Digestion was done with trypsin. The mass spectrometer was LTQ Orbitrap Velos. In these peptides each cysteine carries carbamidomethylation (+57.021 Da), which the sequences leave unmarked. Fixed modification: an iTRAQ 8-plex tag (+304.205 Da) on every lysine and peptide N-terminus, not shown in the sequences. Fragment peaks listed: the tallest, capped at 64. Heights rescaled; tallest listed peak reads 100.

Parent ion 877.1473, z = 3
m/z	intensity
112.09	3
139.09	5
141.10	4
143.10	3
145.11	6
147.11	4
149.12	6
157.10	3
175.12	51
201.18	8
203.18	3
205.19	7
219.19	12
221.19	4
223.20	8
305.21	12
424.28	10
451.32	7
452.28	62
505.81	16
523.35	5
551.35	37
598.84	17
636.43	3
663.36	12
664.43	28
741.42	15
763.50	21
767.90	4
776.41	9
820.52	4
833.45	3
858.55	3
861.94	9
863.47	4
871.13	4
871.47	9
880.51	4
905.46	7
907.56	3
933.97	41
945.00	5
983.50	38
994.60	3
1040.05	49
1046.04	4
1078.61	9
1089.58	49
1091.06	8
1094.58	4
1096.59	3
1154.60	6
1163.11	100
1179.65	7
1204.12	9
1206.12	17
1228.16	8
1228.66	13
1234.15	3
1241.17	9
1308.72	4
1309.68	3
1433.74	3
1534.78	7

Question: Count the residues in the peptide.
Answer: Residues: 21.

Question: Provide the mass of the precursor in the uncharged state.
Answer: Neutral mass = 3 × (m/z − 1.00728) = 2628.420 Da.

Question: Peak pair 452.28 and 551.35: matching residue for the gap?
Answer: The peaks are 99.07 apart, matching valine (V) with residue mass 99.07.

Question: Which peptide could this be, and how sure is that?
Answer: FVLVGSGNPEEGELRPQLLDR (prob. 0.99)

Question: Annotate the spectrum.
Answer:
- imm. R-NH3, 112.09
- int VG, 157.10
- y1, 175.12
- a1, 424.28
- b1, 452.28
- y8 2+, 505.81
- a2, 523.35
- b2, 551.35
- y10 2+, 598.84
- a3, 636.43
- y11 2+, 663.36
- b3, 664.43
- y6, 741.42
- b4, 763.50
- y13-NH3 2+, 767.90
- y13 2+, 776.41
- b5, 820.52
- y15 2+, 861.94
- parent-H2O 3+, 871.13
- parent-NH3 3+, 871.47
- y7-NH3, 880.51
- y16 2+, 905.46
- b6, 907.56
- y17 2+, 933.97
- b15 2+, 945.00
- y18 2+, 983.50
- y19 2+, 1040.05
- b8, 1078.61
- y20 2+, 1089.58
- y10-NH3, 1179.65
- b20 2+, 1228.16
- b20 2+ iso1, 1228.66
- b11, 1433.74
- y13-NH3, 1534.78

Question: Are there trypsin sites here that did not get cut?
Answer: No, none.

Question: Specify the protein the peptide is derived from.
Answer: Mg-protoporphyrin IX chelatase (chlI, A0A6B9XTZ5), residues 188 to 208.

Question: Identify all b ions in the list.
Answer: b1, b2, b3, b4, b5, b6, b8, b11, b15 and b20.

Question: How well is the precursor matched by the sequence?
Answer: Theory gives m/z 877.1465; the error is then +0.9 ppm.